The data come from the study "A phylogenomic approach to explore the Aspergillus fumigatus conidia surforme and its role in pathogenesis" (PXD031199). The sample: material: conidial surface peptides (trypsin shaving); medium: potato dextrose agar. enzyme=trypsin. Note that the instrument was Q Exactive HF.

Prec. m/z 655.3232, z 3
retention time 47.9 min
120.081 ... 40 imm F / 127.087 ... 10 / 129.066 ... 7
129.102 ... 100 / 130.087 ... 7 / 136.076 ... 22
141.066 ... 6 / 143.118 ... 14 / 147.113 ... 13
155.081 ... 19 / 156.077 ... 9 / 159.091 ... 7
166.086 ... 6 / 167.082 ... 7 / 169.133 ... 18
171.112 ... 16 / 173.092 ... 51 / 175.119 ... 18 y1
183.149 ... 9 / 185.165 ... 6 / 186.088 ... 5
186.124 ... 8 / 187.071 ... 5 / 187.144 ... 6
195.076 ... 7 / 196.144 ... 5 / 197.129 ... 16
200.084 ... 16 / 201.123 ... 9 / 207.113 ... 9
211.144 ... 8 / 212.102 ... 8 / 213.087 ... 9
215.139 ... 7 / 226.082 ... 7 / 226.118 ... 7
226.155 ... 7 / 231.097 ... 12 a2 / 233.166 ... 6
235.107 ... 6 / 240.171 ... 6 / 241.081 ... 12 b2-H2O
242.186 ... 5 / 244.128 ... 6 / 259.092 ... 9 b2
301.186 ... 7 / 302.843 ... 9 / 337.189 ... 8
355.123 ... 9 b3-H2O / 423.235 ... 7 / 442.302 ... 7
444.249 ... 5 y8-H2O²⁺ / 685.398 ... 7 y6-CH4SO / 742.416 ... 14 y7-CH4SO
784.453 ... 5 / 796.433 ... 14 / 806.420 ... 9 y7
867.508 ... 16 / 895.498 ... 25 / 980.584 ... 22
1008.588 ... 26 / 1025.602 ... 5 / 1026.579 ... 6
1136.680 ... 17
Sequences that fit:
- EENPGISFGQVGKM[+15.9949]LGER [0.60]
Observed mass: 1962.948 Da